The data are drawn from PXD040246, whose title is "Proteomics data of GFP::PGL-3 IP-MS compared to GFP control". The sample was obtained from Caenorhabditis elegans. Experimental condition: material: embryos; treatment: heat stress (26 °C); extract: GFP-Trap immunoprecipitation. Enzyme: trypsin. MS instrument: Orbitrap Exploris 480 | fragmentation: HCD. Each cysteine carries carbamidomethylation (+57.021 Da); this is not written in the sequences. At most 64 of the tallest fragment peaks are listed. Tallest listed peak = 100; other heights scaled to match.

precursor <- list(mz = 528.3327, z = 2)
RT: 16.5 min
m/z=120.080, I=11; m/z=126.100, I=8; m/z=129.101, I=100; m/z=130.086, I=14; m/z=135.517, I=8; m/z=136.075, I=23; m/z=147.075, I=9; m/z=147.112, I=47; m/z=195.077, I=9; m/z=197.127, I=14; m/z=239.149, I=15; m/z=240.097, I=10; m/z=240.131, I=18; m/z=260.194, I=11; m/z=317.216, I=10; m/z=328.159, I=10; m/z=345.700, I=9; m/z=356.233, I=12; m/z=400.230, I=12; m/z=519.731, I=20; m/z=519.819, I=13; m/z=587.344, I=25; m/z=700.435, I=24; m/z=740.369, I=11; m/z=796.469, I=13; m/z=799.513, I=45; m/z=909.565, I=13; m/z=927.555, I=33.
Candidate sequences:
1. KQVIAANAIK (0.99)
Modifications: none
Molecular formula: C47H86N14O13
Precursor error: +0.9 ppm
Share of listed intensity explained: 72%
Cleavages seen: 6 of 9
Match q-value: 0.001
Protein's organism: Caenorhabditis elegans
Fragment matches:
mz,ion
129.101,y1-H2O
130.086,y1-NH3
147.112,y1
239.149,b2-H2O
240.131,b2-NH3
260.194,y2
328.159,AANA internal
356.233,b3
519.819,prec-NH3^2+
587.344,y6
700.435,y7
796.469,b8
799.513,y8
909.565,b9
927.555,y9